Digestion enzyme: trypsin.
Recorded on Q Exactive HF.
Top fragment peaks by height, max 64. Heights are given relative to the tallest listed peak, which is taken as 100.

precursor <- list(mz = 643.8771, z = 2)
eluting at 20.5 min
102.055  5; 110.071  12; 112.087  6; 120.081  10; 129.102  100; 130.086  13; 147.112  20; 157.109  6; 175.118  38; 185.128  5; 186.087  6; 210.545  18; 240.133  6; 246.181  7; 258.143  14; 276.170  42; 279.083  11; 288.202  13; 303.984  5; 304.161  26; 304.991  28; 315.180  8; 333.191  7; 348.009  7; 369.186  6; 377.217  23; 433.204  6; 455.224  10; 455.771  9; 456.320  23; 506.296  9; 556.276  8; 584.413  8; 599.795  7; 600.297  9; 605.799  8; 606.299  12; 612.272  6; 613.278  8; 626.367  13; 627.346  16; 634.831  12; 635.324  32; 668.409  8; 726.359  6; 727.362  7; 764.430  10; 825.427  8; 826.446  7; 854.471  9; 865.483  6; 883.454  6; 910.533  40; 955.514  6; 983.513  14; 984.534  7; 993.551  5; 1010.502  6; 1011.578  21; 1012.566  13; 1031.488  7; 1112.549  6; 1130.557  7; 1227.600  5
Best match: FKTPNDKPLVK
Estimated confidence: secure
Modifications: none; Molecular formula: C60H99N15O16; Backbone bonds with an ion: 6 of 10; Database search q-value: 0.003; Observed mass: 1285.740 Da; Order not fixed by the main ion series: F1-K2, P4-D6, P8-L9
Assignments:
102.055  5 = ?; 110.071  12 = ?; 112.087  6 = ?; 120.081  10 = immonium F; 129.102  100 = y1-18; 130.086  13 = y1-17; 147.112  20 = y1; 157.109  6 = ?; 175.118  38 = ?; 185.128  5 = ?; 186.087  6 = ?; 210.545  18 = ?; 240.133  6 = ?; 246.181  7 = y2; 258.143  14 = ?; 276.170  42 = b2; 279.083  11 = ?; 288.202  13 = ?; 303.984  5 = ?; 304.161  26 = ?; 304.991  28 = ?; 315.180  8 = ?; 333.191  7 = ?; 348.009  7 = ?; 369.186  6 = ?; 377.217  23 = b3; 433.204  6 = ?; 455.224  10 = PNDK internal; 455.771  9 = y8^2+; 456.320  23 = y4; 506.296  9 = y9^2+; 556.276  8 = ?; 584.413  8 = y5; 599.795  7 = ?; 600.297  9 = ?; 605.799  8 = ?; 606.299  12 = ?; 612.272  6 = ?; 613.278  8 = ?; 626.367  13 = ?; 627.346  16 = ?; 634.831  12 = ?; 635.324  32 = ?; 668.409  8 = ?; 726.359  6 = ?; 727.362  7 = ?; 764.430  10 = ?; 825.427  8 = ?; 826.446  7 = ?; 854.471  9 = ?; 865.483  6 = ?; 883.454  6 = ?; 910.533  40 = y8; 955.514  6 = ?; 983.513  14 = ?; 984.534  7 = ?; 993.551  5 = ?; 1010.502  6 = ?; 1011.578  21 = y9; 1012.566  13 = ?; 1031.488  7 = ?; 1112.549  6 = ?; 1130.557  7 = ?; 1227.600  5 = ?
Likely also present: RVVLAEGEEER/2 at m/z 643.84, with y1 (175.118), y2 (304.161), y3 (433.204), b6 (668.409), b8 (854.471), b9 (983.513), b10 (1112.549)